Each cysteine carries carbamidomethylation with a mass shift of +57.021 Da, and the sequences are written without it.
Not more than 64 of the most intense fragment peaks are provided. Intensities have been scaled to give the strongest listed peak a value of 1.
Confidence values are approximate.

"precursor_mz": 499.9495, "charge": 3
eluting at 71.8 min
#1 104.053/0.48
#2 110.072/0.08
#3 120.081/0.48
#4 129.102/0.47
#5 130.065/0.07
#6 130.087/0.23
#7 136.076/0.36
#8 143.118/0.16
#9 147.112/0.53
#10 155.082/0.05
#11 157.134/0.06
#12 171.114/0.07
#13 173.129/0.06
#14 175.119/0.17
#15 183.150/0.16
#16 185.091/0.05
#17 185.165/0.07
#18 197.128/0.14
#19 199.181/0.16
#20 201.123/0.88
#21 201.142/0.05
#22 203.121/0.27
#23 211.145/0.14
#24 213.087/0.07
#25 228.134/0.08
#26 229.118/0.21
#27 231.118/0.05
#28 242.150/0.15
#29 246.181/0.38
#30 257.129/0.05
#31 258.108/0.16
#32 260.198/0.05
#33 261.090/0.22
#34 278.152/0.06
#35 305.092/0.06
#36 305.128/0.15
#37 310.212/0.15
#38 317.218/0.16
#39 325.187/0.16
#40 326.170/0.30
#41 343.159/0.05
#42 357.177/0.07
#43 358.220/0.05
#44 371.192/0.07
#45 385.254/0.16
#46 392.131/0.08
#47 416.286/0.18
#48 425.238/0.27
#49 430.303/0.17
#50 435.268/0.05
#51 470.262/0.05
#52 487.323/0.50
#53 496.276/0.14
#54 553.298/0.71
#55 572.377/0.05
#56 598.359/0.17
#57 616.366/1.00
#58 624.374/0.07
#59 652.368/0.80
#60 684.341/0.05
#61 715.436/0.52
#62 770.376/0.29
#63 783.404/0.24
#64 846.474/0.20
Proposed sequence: DPIVAGVMVEAGIVK
Chance of being right: 99%
PTMs: none
Theoretical neutral mass: 1496.8273 Da
Mass error: -0.4 ppm
Matched intensity: 73%
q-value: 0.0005
Species: Psylliodes chrysocephalus
Precursor neutral mass: 1496.827 Da
Order not shown by the fragments: D1-P2, G12-I13
Fragment matches: 147.112 = y1; 246.181 = y2; 416.286 = y4; 487.323 = y5; 616.366 = y6; 715.436 = y7; 358.220 = y7^2+; 846.474 = y8; 213.087 = b2; 326.170 = b3; 425.238 = b4; 496.276 = b5; 553.298 = b6; 652.368 = b7; 783.404 = b8; 129.102 = y1-H2O; 130.087 = y1-NH3; 598.359 = y6-H2O; 185.091 = a2; 624.374 = a7; 143.118 = internal-VA-CO; 171.114 = internal-VA; 183.150 = internal-PI-CO; 201.123 = internal-VE-CO; 203.121 = internal-VM-CO; 211.145 = internal-PI; 228.134 = internal-VAG; 229.118 = internal-VE; 231.118 = internal-VM; 242.150 = internal-AGI; 258.108 = internal-EAG; 310.212 = internal-PIV; 357.177 = internal-VEAG; 371.192 = internal-EAGI; 104.053 = immonium M

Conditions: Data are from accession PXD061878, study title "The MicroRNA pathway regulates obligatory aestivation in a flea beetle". The sample material stems from Psylliodes chrysocephalus. Digestion of the proteins employed trypsin. Acquisition details: instrument Q Exactive, fragmentation HCD.